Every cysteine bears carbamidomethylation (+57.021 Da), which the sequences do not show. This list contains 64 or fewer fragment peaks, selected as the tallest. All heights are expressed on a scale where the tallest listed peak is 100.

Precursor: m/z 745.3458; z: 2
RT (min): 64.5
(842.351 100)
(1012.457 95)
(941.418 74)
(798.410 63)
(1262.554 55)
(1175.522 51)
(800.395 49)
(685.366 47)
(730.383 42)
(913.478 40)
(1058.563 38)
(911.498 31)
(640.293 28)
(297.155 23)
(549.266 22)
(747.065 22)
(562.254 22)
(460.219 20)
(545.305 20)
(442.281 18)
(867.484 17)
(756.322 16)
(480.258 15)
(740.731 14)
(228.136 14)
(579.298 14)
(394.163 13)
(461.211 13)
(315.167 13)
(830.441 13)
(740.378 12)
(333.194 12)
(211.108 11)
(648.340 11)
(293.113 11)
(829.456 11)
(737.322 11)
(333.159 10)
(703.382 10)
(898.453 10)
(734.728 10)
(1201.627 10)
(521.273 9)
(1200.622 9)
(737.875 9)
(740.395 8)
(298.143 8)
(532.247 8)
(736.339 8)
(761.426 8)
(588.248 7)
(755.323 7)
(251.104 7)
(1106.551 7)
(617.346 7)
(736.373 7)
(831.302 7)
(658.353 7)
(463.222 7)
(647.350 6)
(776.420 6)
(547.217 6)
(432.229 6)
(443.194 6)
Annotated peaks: y6+ 842.351 | y8+ 1012.457 | y7+ 941.418 | y10+ 1262.554 | y9+ 1175.522 | y4+ 640.293 | b3-H2O+ 297.155 | b5+ 549.266 | b4-H2O+ 460.219 | y3+ 480.258 | b2+ 228.136 | b4-NH3+ 461.211 | b3+ 315.167 | y2+ 333.194 | b2-NH3+ 211.108 | b6+ 648.340 | a5+ 521.273 | b3-NH3+ 298.143 | b5-NH3+ 532.247 | prec-H2O++ 736.339 | y5+ 755.323 | int. SY 251.104
Top candidate: NLSYAVSDCFWK
Posterior probability: 0.99
PTMs: only the fixed ones | Elemental formula: C68H96N16O20S | Share of listed intensity explained: 47% | Bonds covered: 9 of 11 | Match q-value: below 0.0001 | Observed mass: 1488.677 Da | Order not shown by the fragments: N1-L2, W11-K12

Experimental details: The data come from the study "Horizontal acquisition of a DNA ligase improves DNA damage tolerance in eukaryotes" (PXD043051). The sample is from Adineta vaga. Sample conditions: material: whole animal soluble protein extract. The digest was prepared with trypsin. The mass spectrometer used for acquisition was timsTOF Pro.